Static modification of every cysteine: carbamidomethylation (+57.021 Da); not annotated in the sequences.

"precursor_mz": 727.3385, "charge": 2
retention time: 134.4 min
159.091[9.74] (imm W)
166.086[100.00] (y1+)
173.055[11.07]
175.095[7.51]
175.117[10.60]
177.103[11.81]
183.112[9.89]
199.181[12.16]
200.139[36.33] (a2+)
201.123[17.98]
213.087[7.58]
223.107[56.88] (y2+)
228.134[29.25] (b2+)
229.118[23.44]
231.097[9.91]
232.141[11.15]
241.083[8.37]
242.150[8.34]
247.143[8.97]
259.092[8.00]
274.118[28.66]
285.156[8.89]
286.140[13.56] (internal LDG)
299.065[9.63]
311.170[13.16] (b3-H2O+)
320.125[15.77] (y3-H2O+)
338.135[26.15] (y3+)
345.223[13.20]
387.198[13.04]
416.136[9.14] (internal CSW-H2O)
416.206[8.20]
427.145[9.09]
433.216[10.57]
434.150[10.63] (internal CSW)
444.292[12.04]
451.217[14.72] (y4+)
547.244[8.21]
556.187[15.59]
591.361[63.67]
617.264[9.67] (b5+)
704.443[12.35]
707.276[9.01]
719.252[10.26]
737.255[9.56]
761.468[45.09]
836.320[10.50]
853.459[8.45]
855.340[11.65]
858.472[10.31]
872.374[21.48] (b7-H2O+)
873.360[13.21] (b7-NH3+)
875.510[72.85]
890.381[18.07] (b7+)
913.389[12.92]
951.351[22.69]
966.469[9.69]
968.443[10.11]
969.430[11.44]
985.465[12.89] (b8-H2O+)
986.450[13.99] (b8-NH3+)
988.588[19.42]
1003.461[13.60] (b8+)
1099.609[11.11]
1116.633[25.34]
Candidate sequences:
1. NLTQCSWLLDGF	0.99
Mass error: -5.7 ppm | Matched intensity: 39% | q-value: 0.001 | From protein: GTP:AMP phosphotransferase AK3, mitochondrial (Ak3, G3HS21) | Position in protein: 81-92 | Organism: Cricetulus griseus | Specificity: one end was not made by the enzyme | Order not fixed by the main ion series: N1-L2, T3-C5, S6-W7

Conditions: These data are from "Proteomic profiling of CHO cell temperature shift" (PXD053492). Source species: Cricetulus griseus. Sample details: strain: CHO-K1 (monoclonal antibody producing); material: cells; medium: SFM-II; treatment: temperature shift to 31 °C. The sample was digested using trypsin. Note that the data were acquired on Orbitrap Eclipse with HCD fragmentation.